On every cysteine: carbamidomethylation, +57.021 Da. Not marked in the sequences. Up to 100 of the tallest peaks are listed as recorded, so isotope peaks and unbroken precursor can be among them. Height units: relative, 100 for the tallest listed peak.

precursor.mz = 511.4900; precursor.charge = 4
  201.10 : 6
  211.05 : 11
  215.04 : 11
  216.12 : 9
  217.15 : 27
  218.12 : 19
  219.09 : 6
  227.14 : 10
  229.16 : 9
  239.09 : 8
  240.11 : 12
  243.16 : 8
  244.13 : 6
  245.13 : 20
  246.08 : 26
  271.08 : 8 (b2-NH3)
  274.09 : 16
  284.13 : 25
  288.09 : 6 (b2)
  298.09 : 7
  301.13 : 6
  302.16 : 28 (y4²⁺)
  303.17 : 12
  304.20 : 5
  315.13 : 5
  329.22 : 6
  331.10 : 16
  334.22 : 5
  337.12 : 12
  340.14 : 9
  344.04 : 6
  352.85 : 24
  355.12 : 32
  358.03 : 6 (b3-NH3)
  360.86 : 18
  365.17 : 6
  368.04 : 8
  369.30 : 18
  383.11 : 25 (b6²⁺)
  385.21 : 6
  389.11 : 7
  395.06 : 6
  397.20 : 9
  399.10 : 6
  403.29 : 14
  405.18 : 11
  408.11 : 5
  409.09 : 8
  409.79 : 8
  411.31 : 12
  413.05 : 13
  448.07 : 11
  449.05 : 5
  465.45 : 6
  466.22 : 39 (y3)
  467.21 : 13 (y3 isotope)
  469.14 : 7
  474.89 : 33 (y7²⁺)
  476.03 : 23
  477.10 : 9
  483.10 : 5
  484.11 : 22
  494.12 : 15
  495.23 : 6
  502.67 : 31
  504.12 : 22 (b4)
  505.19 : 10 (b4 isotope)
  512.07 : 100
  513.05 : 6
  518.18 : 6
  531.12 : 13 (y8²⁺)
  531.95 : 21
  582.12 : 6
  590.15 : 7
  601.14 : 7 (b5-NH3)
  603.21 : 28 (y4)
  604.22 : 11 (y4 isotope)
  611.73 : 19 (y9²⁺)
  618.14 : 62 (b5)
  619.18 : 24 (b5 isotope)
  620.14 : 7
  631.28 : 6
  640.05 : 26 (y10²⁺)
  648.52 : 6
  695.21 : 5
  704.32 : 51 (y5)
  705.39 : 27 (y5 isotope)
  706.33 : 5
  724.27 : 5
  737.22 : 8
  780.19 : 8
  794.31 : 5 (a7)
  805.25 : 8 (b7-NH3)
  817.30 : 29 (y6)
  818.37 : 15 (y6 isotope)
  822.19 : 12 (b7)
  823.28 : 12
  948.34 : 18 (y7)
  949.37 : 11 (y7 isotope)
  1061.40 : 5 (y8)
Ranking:
1. MRSENFGCLMITHYQR, 0.99
PTMs: only the fixed ones; Elemental formula: C86H135N27O25S3; Monoisotopic mass: 2041.9285 Da; Taxon: Bacillus subtilis; Observed mass: 2041.931 Da

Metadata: The sample was obtained from Bacillus subtilis subsp. subtilis NCIB 3610 = ATCC 6051 = DSM 10. Conditions of this sample: strain: NCIB 3610; material: pellicle biofilm cells; time: 28 h. Protein digestion was performed with trypsin. Fragmentation | HCD. MS2 resolution: low (0.5 m/z tolerance).